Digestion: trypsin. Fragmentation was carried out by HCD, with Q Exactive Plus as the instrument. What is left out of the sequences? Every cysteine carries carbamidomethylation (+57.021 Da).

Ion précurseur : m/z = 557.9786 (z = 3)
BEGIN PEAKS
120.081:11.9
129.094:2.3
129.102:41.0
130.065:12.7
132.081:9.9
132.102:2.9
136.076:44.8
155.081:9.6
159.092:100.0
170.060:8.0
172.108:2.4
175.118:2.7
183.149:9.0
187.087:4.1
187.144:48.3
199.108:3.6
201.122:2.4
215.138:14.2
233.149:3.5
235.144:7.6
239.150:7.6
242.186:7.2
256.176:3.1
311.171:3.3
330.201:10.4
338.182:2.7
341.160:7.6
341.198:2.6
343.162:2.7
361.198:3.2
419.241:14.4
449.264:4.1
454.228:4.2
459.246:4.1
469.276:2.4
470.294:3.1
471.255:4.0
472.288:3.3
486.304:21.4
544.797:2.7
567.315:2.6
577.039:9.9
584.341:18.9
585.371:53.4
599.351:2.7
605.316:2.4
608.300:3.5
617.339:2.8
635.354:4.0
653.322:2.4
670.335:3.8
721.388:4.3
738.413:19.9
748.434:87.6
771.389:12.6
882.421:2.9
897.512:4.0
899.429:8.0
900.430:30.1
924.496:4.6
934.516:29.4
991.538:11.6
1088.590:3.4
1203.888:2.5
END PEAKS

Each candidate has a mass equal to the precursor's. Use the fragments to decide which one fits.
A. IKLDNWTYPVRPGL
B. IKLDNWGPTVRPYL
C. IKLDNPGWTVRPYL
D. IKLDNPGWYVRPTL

IKLDNPGWYVRPTL, choice D. Matching b and y ions: 6 for A, 8 for B, 12 for C and 16 for D.

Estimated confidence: 99%
Peak identities: 132.10 (y1); 136.08 (imm Y); 155.08 (internal PG); 159.09 (imm W); 199.11 (internal PT); 215.14 (y2-H2O); 233.15 (y2); 235.14 (y4-NH3²⁺); 242.19 (b2); 256.18 (internal VR); 330.20 (y3); 341.16 (internal PGW); 341.20 (b6²⁺); 343.16 (internal LDN); 361.20 (b7-NH3²⁺); 419.24 (internal YVR); 459.25 (y7-NH3²⁺); 469.28 (y4-NH3); 470.29 (b4); 471.26 (internal KLDN); 486.30 (y4); 544.80 (y9²⁺); 567.32 (b5-NH3); 584.34 (b5); 585.37 (y5); 605.32 (internal WYVR); 721.39 (b7-NH3); 738.41 (b7); 748.43 (y6); 924.50 (b8); 934.52 (y7); 991.54 (y8); 1088.59 (y9)